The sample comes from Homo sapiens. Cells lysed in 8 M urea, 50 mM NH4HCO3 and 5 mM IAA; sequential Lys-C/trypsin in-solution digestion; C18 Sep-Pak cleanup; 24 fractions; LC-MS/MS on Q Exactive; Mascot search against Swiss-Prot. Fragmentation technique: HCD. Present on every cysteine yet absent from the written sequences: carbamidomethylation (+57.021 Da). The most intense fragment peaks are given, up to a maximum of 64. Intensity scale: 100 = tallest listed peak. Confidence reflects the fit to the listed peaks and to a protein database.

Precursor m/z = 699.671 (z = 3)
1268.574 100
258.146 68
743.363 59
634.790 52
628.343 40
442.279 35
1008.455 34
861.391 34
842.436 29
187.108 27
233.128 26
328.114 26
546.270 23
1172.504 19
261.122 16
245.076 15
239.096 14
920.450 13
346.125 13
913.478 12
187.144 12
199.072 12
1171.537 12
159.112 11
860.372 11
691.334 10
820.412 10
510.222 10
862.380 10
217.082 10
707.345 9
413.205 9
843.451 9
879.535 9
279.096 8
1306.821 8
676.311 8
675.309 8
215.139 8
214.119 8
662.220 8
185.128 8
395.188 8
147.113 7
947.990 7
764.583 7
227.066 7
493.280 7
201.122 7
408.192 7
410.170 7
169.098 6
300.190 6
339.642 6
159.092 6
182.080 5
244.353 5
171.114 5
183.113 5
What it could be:
1. EDTLSVALPYFWEHFDK 0.99
Molecular formula: C100H137N21O29
From protein: Elongation factor 1-gamma (EEF1G, P26641)
Protein positions: 300-316
Taxon: Homo sapiens
Fragment annotation: 147.113: y1, 159.092: imm. W, 217.082: a2, 227.066: b2-H2O, 245.076: b2, 258.146: SVA internal, 300.190: LSV internal, 328.114: b3-H2O, 346.125: b3, 408.192: PYF internal, 546.270: y4, 634.790: y9 2+, 675.309: y5, 691.334: y10 2+, 860.372: PYFWEH internal, 861.391: y6, 1008.455: y7, 1268.574: y9